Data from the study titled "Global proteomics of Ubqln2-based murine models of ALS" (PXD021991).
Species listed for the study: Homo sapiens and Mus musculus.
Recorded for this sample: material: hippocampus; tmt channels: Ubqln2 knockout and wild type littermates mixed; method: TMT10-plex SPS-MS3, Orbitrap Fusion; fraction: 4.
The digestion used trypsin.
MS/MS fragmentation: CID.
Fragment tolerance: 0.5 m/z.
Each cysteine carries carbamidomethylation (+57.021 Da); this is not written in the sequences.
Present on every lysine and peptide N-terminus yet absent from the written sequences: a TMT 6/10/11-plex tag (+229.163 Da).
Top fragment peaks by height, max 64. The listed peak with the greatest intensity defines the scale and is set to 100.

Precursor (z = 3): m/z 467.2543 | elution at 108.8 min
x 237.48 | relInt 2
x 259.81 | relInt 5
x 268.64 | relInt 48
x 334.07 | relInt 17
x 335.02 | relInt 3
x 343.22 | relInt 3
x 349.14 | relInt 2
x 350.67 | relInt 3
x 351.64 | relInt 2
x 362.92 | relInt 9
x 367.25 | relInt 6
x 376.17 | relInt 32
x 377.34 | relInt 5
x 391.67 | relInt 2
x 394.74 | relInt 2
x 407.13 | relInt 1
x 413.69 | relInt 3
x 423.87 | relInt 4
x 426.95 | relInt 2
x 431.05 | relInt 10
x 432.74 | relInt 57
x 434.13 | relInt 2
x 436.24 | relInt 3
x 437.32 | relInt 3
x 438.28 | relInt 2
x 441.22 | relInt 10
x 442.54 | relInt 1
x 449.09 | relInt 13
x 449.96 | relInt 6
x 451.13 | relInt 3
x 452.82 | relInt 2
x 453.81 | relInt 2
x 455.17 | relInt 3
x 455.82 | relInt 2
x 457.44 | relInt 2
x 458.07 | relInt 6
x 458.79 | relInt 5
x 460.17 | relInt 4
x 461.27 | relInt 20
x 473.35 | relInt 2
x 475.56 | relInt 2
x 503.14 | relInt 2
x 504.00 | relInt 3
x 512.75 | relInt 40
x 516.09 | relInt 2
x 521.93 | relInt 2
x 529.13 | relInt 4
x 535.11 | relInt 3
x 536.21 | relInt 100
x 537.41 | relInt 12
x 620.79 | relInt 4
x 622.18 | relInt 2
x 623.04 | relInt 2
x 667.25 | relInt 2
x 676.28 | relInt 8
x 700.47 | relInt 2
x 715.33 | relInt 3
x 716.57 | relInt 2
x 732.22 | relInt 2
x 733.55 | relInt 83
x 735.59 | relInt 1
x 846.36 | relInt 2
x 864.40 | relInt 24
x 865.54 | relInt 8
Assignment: IADFGMCK
Chance of being right: 50%
Other candidates: LADFGMCK (confidence 50%)
Peak labels, assuming the first:
x 237.48 | relInt 2 | id n/a
x 259.81 | relInt 5 | id n/a
x 268.64 | relInt 48 | id y2++
x 334.07 | relInt 17 | id y3++
x 335.02 | relInt 3 | id n/a
x 343.22 | relInt 3 | id b1
x 349.14 | relInt 2 | id n/a
x 350.67 | relInt 3 | id n/a
x 351.64 | relInt 2 | id n/a
x 362.92 | relInt 9 | id y4++
x 367.25 | relInt 6 | id b5++
x 376.17 | relInt 32 | id y1
x 377.34 | relInt 5 | id y1 M+1
x 391.67 | relInt 2 | id n/a
x 394.74 | relInt 2 | id n/a
x 407.13 | relInt 1 | id n/a
x 413.69 | relInt 3 | id n/a
x 423.87 | relInt 4 | id n/a
x 426.95 | relInt 2 | id n/a
x 431.05 | relInt 10 | id n/a
x 432.74 | relInt 57 | id b6++
x 434.13 | relInt 2 | id n/a
x 436.24 | relInt 3 | id y5++
x 437.32 | relInt 3 | id n/a
x 438.28 | relInt 2 | id n/a
x 441.22 | relInt 10 | id n/a
x 442.54 | relInt 1 | id n/a
x 449.09 | relInt 13 | id n/a
x 449.96 | relInt 6 | id n/a
x 451.13 | relInt 3 | id n/a
x 452.82 | relInt 2 | id n/a
x 453.81 | relInt 2 | id n/a
x 455.17 | relInt 3 | id n/a
x 455.82 | relInt 2 | id n/a
x 457.44 | relInt 2 | id n/a
x 458.07 | relInt 6 | id n/a
x 458.79 | relInt 5 | id n/a
x 460.17 | relInt 4 | id n/a
x 461.27 | relInt 20 | id precursor-H2O+++
x 473.35 | relInt 2 | id n/a
x 475.56 | relInt 2 | id n/a
x 503.14 | relInt 2 | id n/a
x 504.00 | relInt 3 | id n/a
x 512.75 | relInt 40 | id b7++
x 516.09 | relInt 2 | id n/a
x 521.93 | relInt 2 | id n/a
x 529.13 | relInt 4 | id n/a
x 535.11 | relInt 3 | id n/a
x 536.21 | relInt 100 | id y2
x 537.41 | relInt 12 | id y2 M+1
x 620.79 | relInt 4 | id n/a
x 622.18 | relInt 2 | id n/a
x 623.04 | relInt 2 | id n/a
x 667.25 | relInt 2 | id y3
x 676.28 | relInt 8 | id b4
x 700.47 | relInt 2 | id n/a
x 715.33 | relInt 3 | id b5-H2O
x 716.57 | relInt 2 | id n/a
x 732.22 | relInt 2 | id n/a
x 733.55 | relInt 83 | id n/a
x 735.59 | relInt 1 | id n/a
x 846.36 | relInt 2 | id n/a
x 864.40 | relInt 24 | id b6
x 865.54 | relInt 8 | id b6 M+1